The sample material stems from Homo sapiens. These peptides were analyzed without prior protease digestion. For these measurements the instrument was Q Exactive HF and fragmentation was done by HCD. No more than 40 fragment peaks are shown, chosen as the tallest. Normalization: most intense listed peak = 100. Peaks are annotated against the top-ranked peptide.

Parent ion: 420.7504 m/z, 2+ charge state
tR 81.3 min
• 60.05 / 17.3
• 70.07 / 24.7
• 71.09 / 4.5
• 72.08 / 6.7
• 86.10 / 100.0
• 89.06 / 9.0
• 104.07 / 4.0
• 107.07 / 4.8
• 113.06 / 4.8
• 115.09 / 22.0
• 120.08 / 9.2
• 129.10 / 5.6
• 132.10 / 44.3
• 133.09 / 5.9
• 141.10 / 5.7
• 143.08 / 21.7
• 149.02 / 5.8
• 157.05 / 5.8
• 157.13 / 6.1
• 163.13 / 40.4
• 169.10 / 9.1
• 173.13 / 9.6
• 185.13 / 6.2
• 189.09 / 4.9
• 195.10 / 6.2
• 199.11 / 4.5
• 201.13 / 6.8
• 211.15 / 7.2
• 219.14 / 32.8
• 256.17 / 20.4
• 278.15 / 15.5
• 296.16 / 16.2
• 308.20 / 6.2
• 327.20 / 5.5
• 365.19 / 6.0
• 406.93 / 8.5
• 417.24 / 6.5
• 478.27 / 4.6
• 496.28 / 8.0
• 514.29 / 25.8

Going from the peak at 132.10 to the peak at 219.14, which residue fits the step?
The observed gap, 87.04, agrees with the residue mass of serine (S), 87.03.

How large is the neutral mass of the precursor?
Subtract 1.00728 from the m/z and multiply the result by 2: 839.486 Da.

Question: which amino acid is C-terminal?
Leucine or isoleucine, symbol L/I.

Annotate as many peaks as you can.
{"60.05": "imm S", "70.07": "imm P", "86.10": "imm L/I", "115.09": "a2", "132.10": "y1", "141.10": "AP-CO internal", "143.08": "b2", "157.13": "AI-CO internal", "169.10": "AP internal", "185.13": "AI internal", "189.09": "TS internal", "199.11": "PT internal", "201.13": "y2-H2O", "219.14": "y2", "256.17": "b3", "278.15": "PPT-H2O internal", "296.16": "PPT internal", "327.20": "b4", "417.24": "y4", "496.28": "y5-H2O", "514.29": "y5"}

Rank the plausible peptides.
AAIAPPTSL (confidence 0.99)

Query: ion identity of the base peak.
m/z: 86.10 | Ion: imm L/I | Description: the immonium ion of leucine or isoleucine

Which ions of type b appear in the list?
b2, b3 and b4.

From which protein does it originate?
Splicing factor 45 (RBM17, Q96I25), residues 173 to 181.